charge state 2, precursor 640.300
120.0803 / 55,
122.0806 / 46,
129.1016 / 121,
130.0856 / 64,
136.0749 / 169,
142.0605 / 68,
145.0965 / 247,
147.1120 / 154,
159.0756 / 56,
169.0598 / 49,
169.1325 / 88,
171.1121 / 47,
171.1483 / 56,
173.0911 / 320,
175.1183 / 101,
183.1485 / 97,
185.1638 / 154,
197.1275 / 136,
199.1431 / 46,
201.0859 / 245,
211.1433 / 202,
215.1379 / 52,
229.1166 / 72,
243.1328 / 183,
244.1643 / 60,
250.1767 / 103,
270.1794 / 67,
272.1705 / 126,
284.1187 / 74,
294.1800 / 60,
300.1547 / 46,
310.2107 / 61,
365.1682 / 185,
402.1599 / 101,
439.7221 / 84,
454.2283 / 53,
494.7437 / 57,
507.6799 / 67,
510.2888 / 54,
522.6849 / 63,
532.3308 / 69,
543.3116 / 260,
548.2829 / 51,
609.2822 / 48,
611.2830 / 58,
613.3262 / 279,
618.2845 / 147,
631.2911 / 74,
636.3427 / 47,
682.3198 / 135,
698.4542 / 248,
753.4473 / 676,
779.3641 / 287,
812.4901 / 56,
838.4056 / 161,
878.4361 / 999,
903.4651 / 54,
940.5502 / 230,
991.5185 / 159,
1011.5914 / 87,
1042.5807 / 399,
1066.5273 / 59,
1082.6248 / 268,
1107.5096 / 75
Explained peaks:
878.44 → y8
173.09 → b2
145.10 → a2
147.11 → y1
682.32 → y6
129.10 → y1-H2O
402.16 → b4
439.72 → y8²⁺
1107.51 → y10
631.29 → p-H2O²⁺
130.09 → y1-NH3
294.18 → y2
611.28 → y5
120.08 → immonium F
454.23 → internal-PVAAD
Best hit: TANDPVAADMFK
ID confidence: 99%
Modifications: none
Formula: C55H86N14O19S
Matched intensity: 29%
Bonds covered: 6 of 11
Neutral mass: 1278.585 Da

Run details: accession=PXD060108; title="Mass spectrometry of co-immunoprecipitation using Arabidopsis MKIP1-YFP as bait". The biological material was derived from Arabidopsis thaliana. Sample conditions: strain: Col-0; extract: anti-YFP co-immunoprecipitate. The peptides result from digestion with trypsin. Instrument for these spectra: Q Exactive. These are deconvoluted peaks, so an ion of higher charge, the precursor included, can appear at its 1+ m/z.